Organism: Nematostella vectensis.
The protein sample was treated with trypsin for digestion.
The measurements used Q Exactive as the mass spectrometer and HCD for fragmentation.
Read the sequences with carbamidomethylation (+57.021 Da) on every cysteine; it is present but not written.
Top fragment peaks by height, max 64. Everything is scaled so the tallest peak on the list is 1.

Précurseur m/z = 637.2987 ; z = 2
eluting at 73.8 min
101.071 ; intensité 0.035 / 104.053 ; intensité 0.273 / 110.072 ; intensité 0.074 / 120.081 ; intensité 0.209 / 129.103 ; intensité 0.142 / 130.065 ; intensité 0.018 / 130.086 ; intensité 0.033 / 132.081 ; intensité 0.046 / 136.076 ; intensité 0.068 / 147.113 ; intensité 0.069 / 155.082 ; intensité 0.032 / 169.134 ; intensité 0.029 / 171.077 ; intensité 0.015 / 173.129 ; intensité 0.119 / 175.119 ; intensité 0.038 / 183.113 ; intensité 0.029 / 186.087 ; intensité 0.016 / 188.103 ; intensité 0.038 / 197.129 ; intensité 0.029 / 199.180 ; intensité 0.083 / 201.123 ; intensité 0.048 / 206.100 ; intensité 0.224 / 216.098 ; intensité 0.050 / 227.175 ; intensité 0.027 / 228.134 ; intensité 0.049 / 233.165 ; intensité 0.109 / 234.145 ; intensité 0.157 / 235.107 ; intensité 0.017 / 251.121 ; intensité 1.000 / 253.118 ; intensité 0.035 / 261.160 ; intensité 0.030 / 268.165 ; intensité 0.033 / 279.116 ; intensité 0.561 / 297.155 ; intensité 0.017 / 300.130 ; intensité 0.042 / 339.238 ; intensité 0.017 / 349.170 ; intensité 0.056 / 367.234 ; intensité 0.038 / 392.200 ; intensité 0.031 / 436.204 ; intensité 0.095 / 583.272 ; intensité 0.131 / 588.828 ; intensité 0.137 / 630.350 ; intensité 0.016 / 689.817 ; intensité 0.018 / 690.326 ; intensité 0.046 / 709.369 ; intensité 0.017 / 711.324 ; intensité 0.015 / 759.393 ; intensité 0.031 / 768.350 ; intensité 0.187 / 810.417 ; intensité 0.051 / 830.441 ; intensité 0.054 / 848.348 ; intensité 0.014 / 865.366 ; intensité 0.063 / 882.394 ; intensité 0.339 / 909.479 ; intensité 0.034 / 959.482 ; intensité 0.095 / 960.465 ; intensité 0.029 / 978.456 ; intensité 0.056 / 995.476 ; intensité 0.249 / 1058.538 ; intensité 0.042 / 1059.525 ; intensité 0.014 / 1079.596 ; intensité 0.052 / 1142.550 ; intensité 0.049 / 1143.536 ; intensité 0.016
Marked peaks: [(147.113, "y1"), (234.145, "y2"), (349.170, "y3"), (436.204, "y4"), (583.272, "y5"), (711.324, "y6"), (768.350, "y7"), (882.394, "y8"), (995.476, "y9"), (1142.550, "y10"), (279.116, "b2"), (392.200, "b3"), (129.103, "y1-H2O"), (130.086, "y1-NH3"), (865.366, "y8-NH3"), (978.456, "y9-NH3"), (251.121, "a2"), (186.087, "internal GQ"), (228.134, "internal IN"), (233.165, "internal FI-CO"), (235.107, "internal FS"), (261.160, "internal FI"), (300.130, "internal NGQ"), (101.071, "imm. Q"), (104.053, "imm. M"), (120.081, "imm. F")]
Best match: MFINGQFSDSK, 99%
Molecular formula: C56H84N14O18S
Monoisotopic mass: 1272.5809 Da
Mass error: +1.5 ppm
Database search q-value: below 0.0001
Protein: methylmalonate-semialdehyde dehydrogenase (CoA acylating) (NEMVEDRAFT_v1g177644, A7RGP1)
Position in protein: 38-48
Taxon: Nematostella vectensis
Order not shown by the fragments: none